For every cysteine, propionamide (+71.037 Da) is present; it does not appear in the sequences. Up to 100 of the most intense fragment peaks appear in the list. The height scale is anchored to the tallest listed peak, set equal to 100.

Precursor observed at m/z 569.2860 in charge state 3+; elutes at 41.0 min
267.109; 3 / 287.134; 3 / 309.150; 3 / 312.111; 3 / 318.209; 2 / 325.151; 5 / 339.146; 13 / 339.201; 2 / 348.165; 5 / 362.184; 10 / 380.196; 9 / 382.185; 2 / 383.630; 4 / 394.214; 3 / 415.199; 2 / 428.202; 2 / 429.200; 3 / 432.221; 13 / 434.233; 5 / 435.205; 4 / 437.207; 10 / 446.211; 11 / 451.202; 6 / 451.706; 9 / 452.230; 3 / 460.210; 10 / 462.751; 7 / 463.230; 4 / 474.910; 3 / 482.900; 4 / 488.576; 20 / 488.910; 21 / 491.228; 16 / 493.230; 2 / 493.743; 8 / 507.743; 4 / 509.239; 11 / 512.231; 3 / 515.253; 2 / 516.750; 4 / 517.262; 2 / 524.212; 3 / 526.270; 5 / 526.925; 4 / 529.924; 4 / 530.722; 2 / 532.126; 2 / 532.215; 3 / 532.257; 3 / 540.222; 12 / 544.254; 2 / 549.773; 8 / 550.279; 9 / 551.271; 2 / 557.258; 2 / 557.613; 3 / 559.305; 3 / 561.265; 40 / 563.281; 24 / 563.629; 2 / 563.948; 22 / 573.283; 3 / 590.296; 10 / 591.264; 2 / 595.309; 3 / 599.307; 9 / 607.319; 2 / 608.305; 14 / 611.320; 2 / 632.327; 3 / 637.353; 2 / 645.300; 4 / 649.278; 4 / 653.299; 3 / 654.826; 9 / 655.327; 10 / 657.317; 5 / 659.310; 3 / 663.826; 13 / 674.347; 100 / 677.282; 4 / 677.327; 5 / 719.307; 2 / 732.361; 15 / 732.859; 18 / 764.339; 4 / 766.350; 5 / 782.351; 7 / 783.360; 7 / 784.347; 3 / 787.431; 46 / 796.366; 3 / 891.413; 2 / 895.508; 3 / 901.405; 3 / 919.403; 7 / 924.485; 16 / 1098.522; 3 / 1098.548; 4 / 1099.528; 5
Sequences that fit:
1. ELHEVCHLLEQER (0.99)
Elemental formula: C72H116N22O24S; Calculated monoisotopic mass: 1704.8254 Da; Explained intensity: 70%; Cleavages seen: 11 of 12; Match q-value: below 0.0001; From protein: Rab GTPase-binding effector protein 1 (RABEP1, Q15276); Neutral mass: 1704.836 Da; Residues the ladder does not order: Q11-E12
Peak annotations:
m/z 674.347: y5
m/z 787.431: y6
m/z 561.265: y4
m/z 563.281: parent-H2O(3+)
m/z 488.910: y11(3+) 13C
m/z 488.576: y11(3+)
m/z 732.859: y11(2+) 13C
m/z 491.228: b4-H2O
m/z 924.485: y7
m/z 732.361: y11(2+)
m/z 608.305: b5
m/z 663.826: y10(2+)
m/z 432.221: y3
m/z 540.222: int. HEVC
m/z 509.239: b4
m/z 362.184: b3-H2O
m/z 590.296: b5-H2O
m/z 655.327: y10-H2O(2+) 13C
m/z 460.210: b7(2+)
m/z 380.196: b3
m/z 654.826: y10-H2O(2+)
m/z 550.279: y8(2+) 13C
m/z 599.307: y9(2+)
m/z 549.773: y8(2+)
m/z 462.751: y7(2+)
m/z 919.403: b7
m/z 782.351: b6
m/z 451.202: b7-H2O(2+)
m/z 657.317: y5-NH3
m/z 766.350: b12(2+)
m/z 526.270: y12(3+)
m/z 516.750: b8(2+)
m/z 507.743: b8-H2O(2+)
m/z 1098.548: y8
m/z 764.339: b6-H2O
m/z 287.134: y2-NH3
m/z 573.283: b9(2+)
m/z 267.109: int. HE
m/z 312.111: int. CH
m/z 901.405: b7-H2O
m/z 394.214: y6(2+)
m/z 415.199: y3-NH3
m/z 891.413: a7

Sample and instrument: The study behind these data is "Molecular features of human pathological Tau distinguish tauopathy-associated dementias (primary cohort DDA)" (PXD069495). The sample originates from Homo sapiens. Peptides were generated by digestion with trypsin. The spectra were recorded on timsTOF Pro.